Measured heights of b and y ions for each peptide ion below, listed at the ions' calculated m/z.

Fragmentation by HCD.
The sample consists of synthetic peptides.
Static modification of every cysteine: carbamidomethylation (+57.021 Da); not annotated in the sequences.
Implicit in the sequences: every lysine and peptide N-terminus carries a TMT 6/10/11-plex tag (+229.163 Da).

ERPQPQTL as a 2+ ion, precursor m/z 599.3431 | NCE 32
132.102 3 y(1)
233.150 33 y(2)
359.213 14 b(1)
361.208 4 y(3)
370.716 29 b(4)++
419.243 21 b(5)++
458.261 55 y(4)
483.272 97 b(6)++
515.314 26 b(2)
533.796 100 b(7)++
612.367 5 b(3)
683.372 11 y(6)
740.425 32 b(4)
839.473 10 y(7)
965.537 12 b(6)

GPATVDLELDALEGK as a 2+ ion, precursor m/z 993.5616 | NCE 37
287.192 41 b(1)
376.276 29 y(1)
384.244 5 b(2)
433.297 87 y(2)
455.282 30 b(3)
556.329 49 b(4)
562.340 40 y(3)
655.398 24 b(5)
675.424 22 y(4)
746.461 69 y(5)
770.425 100 b(6)
850.469 1 y(14)++
861.488 21 y(6)
883.509 18 b(7)
974.572 20 y(7)
1012.551 33 b(8)
1103.615 13 y(8)
1125.635 10 b(9)
1216.699 23 y(9)
1240.662 38 b(10)
1311.699 14 b(11)
1331.726 14 y(10)
1424.783 7 b(12)
1430.794 6 y(11)
1531.842 4 y(12)
1553.826 8 b(13)
1602.879 2 y(13)
1610.848 2 b(14)
1699.932 4 y(14)

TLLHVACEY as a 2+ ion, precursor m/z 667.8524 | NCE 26
182.081 5 y(1)
311.124 6 y(2)
331.218 2 b(1)
347.726 41 b(4)++
397.260 25 b(5)++
432.779 33 b(6)++
444.302 7 b(2)
471.154 22 y(3)
512.794 38 b(7)++
542.192 8 y(4)
557.386 27 b(3)
577.315 100 b(8)++
641.260 4 y(5)
694.445 48 b(4)
778.319 5 y(6)
793.513 40 b(5)
864.550 32 b(6)
1024.581 2 b(7)

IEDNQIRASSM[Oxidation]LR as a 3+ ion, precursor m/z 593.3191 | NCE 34
175.119 100 y(1)
288.203 22 y(2)
343.254 43 b(1)
472.297 48 b(2)
522.270 4 y(4)
549.809 22 b(7)++
585.327 9 b(8)++
596.317 17 y(10)++
628.843 9 b(9)++
672.359 48 b(10)++
680.340 9 y(6)
701.367 48 b(4)
745.877 13 b(11)++
802.419 17 b(12)++
829.425 48 b(5)
942.509 13 b(6)

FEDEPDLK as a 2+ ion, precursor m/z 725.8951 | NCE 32
376.276 28 y(1)
377.239 19 b(1)
489.360 98 y(2)
506.281 21 b(2)
604.387 5 y(3)
621.308 100 b(3)
701.440 65 y(4)
750.351 54 b(4)
830.482 43 y(5)
847.404 3 b(5)
945.509 16 y(6)
962.430 67 b(6)
1074.552 16 y(7)
1075.515 14 b(7)

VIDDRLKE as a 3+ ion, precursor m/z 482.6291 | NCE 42
148.060 5 y(1)
253.163 2 y(2)++
329.239 55 b(1)
387.755 56 y(4)++
414.742 11 b(5)++
442.323 31 b(2)
445.269 100 y(5)++
502.782 4 y(6)++
505.318 48 y(2)
557.350 86 b(3)
559.324 7 y(7)++
618.402 33 y(3)
672.377 25 b(4)